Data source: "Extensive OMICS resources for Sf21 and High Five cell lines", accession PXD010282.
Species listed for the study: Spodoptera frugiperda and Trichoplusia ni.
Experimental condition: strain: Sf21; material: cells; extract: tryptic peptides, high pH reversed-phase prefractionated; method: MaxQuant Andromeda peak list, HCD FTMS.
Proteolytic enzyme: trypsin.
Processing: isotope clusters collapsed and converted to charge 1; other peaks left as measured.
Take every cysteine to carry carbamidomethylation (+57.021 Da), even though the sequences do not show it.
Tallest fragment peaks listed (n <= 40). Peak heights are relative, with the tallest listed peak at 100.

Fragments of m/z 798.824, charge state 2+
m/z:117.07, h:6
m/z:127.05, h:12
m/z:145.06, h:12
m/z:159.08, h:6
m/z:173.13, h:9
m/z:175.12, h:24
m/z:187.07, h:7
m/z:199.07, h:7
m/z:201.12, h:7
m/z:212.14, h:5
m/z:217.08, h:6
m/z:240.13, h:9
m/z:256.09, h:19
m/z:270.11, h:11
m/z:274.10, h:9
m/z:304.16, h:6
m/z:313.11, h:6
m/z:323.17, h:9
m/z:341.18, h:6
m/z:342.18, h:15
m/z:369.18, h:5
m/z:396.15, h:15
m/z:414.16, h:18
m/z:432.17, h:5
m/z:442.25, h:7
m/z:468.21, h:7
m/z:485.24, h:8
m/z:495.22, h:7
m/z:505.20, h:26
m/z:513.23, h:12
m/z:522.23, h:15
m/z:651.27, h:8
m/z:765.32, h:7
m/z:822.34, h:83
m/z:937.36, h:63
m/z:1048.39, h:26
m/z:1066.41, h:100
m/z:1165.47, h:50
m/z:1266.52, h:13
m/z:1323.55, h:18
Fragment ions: 175.12 [y1+ +R] | 304.16 [y2+ +E] | 522.23 [y3+ +W[+31.9898]] | 651.27 [y4+ +E] | 765.32 [y5+ +N] | 822.34 [y6+ +G] | 937.36 [y7+ +D] | 1066.41 [y8+ +E] | 1165.47 [y9+ +V] | 1266.52 [y10+ +T] | 1323.55 [y11+ +G] | 145.06 [b2+ +GS] | 274.10 [b3+ +E] | 432.17 [b5+ +GT] | 505.20 [y3-NH3+] | 1048.39 [y8-H2O+] | 127.05 [b2-H2O+] | 256.09 [b3-H2O+] | 313.11 [b4-H2O+] | 414.16 [b5-H2O+] | 513.23 [b6-H2O+] | 117.07 [a2+] | 159.08 [int(GT)] | 173.13 [int(TV-CO)] | 187.07 [int(EG)] | 199.07 [int(SE-H2O)] | 201.12 [int(TV)] | 217.08 [int(SE)]
Putative peptide: GSEGTVEDGNEW[+31.9898]ER
Match confidence: 0.90
Bond coverage: 12 of 13 | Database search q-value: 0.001 | Protein: Clathrin light chain (LOC118263369, A0A9R0CW50) | Order not shown by the fragments: G1-S2